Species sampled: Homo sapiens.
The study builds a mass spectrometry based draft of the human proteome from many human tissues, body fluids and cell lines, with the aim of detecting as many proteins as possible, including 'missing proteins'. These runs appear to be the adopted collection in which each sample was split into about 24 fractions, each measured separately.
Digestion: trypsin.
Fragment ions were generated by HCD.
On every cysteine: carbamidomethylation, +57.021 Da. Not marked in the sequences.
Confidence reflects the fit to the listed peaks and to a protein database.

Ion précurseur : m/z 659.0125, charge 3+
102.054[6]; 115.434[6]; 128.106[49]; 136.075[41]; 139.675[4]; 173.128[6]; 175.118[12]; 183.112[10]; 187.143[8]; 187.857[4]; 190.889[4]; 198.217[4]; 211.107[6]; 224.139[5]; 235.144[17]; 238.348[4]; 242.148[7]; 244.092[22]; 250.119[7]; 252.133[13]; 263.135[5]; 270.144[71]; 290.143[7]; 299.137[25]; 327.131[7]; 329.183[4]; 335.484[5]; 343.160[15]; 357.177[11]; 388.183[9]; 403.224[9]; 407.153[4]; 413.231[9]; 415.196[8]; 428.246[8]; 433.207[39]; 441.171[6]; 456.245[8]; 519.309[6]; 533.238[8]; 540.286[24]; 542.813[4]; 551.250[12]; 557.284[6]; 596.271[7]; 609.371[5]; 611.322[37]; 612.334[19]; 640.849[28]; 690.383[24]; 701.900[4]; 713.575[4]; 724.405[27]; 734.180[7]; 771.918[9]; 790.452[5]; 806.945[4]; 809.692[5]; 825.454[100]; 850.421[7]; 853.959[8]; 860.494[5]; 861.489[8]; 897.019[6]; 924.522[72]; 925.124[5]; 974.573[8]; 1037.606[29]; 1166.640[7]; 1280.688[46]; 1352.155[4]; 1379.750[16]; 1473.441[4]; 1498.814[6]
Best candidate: (+42.01)-LNYYVGGEIVTIAHLDR (prob. 99%)
Mods: acetylation on the N-terminus | Monoisotopic mass: 1974.0211 Da | Mass error: -2.7 ppm | Explained intensity: 76% | Backbone bonds with an ion: 15 of 16 | Order taken from the database: L1-N2
Assignments: 102.054 = Imm-E | 128.106 = a1 | 136.075 = Imm-Y | 175.118 = y1 | 242.148 = a2 | 244.092 = int. GGE | 252.133 = b2-18 | 270.144 = b2 | 290.143 = y2 | 299.137 = int. YY-28 | 327.131 = int. YY | 343.160 = int. VGGE | 357.177 = int. GGEI | 403.224 = y3 | 413.231 = y7(2+) | 415.196 = b3-18 | 433.207 = b3 | 441.171 = int. NYY | 519.309 = y9(2+) | 540.286 = y4 | 596.271 = b4 | 611.322 = y5 | 612.334 = y11(2+) | 640.849 = y12(2+) | 690.383 = y13(2+) | 724.405 = y6 | 771.918 = y14(2+) | 825.454 = y7 | 924.522 = y8 | 1037.606 = y9 | 1166.640 = y10 | 1280.688 = y12 | 1379.750 = y13